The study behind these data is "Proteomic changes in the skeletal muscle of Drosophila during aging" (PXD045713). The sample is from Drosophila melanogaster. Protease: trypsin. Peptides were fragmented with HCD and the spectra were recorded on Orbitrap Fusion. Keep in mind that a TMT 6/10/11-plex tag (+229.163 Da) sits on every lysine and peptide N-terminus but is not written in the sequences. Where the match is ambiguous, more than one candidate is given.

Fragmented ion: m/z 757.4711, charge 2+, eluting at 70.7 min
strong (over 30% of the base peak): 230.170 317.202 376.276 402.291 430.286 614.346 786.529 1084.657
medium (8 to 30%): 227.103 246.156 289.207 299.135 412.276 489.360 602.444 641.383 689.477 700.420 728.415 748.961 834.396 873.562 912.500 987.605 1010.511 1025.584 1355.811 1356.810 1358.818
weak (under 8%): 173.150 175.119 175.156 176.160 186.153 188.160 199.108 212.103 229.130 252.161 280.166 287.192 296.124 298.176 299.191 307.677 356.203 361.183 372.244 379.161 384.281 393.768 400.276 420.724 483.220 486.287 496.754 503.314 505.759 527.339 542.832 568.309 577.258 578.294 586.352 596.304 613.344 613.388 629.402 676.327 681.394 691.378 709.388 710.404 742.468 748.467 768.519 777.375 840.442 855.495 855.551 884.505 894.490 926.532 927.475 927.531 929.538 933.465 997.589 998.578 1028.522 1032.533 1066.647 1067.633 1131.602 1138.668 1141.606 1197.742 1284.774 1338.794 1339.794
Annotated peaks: y1 +K (376.28); y2 +L (489.36); y3 +L (602.44); y4 +S (689.48); y5 +P (786.53); y5++ (393.77); y6 +S (873.56); y7 +N (987.61); y8 +P (1084.66); y8++ (542.83); y9 +L (1197.74); b1 +S (317.20); b2 +L (430.29); b3 +P (527.34); b4 +N (641.38); b5 +S (728.42); b7 +PS (912.50); b8 +L (1025.58); b9 +L (1138.67); y5-H2O (768.52); y6-H2O (855.55); y8-H2O (1066.65); y8-NH3 (1067.63); b2-H2O (412.28); b5-H2O (710.40); b7-H2O (894.49); a1 (289.21); a2 (402.29); a4 (613.39); a5 (700.42); a7 (884.51); a8 (997.59); parent-H2O++ (748.47); parent-NH3++ (748.96); int PN (212.10); int PSL-H2O (280.17); int PSL (298.18); int PNS (299.14); int PNSPS (483.22); int PNSPSL (596.30); intact tag (230.17)
Interpretation: SLPNSPSLLK (secure)
Modified residues: only the fixed ones
Molecular formula: C63[13C]8H122N14[15N]2O19
Calculated mass: 1512.9281 Da
Error: -0.3 ppm
Share of listed intensity explained: 70%
Cleavages seen: 9 of 9
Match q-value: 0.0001
Measured neutral mass: 1512.928 Da
Order taken from the database: none
Further peaks fit a co-eluting peptide: AANQPESTIVVVGTVTDDAR [z=3] - y1 (175.12); y2 (246.16); y3 (361.18); b2 (372.24); b3 (486.29); y5 (577.26); b4 (614.35); y6 (676.33); y7 (777.38); y8 (834.40); b6 (840.44); b7 (927.48); y9 (933.47); b8 (1028.52); y10 (1032.53); y11 (1131.60); b9 (1141.61)